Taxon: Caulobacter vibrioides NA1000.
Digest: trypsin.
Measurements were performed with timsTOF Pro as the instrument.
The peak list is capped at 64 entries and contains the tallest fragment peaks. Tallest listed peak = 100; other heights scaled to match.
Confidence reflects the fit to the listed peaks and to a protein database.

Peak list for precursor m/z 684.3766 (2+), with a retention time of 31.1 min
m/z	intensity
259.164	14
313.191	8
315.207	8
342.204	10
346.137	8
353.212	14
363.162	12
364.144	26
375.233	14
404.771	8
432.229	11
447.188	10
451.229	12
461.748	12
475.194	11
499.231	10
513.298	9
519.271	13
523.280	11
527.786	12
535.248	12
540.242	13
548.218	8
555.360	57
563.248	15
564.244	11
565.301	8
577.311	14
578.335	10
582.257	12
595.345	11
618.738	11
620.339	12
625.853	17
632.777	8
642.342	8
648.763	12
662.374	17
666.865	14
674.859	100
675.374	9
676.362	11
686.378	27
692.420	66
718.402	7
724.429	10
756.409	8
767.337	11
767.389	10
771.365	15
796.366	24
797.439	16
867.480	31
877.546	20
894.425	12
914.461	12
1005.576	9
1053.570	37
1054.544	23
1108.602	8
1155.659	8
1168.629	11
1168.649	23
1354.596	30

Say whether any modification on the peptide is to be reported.
Modifications to report: none.

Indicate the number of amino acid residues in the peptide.
Residues: 12.

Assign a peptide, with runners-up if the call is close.
  QAYEALHPGLLR (prob. 99%)

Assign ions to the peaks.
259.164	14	?
313.191	8	?
315.207	8	?
342.204	10	?
346.137	8	b3-NH3
353.212	14	?
363.162	12	b3
364.144	26	?
375.233	14	?
404.771	8	?
432.229	11	?
447.188	10	?
451.229	12	internal EALH
461.748	12	?
475.194	11	?
499.231	10	?
513.298	9	?
519.271	13	?
523.280	11	?
527.786	12	?
535.248	12	a5
540.242	13	?
548.218	8	?
555.360	57	y5
563.248	15	b5
564.244	11	?
565.301	8	?
577.311	14	?
578.335	10	?
582.257	12	?
595.345	11	?
618.738	11	?
620.339	12	y11++
625.853	17	?
632.777	8	?
642.342	8	?
648.763	12	?
662.374	17	?
666.865	14	?
674.859	100	?
675.374	9	p-H2O++
676.362	11	?
686.378	27	?
692.420	66	y6
718.402	7	?
724.429	10	?
756.409	8	?
767.337	11	?
767.389	10	?
771.365	15	?
796.366	24	b7-NH3
797.439	16	?
867.480	31	?
877.546	20	?
894.425	12	?
914.461	12	?
1005.576	9	y9
1053.570	37	?
1054.544	23	?
1108.602	8	?
1155.659	8	?
1168.629	11	?
1168.649	23	y10
1354.596	30	?

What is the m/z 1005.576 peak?
The peak at m/z 1005.576 is assigned to y9, which represents the last 9 residues (EALHPGLLR), charge 1+.

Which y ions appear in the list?
y5, y6, y9, y10 and y11.

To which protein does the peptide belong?
Peptidase family S41 protein (CCNA_00686, A0A0H3C4D5), residues 39 to 50.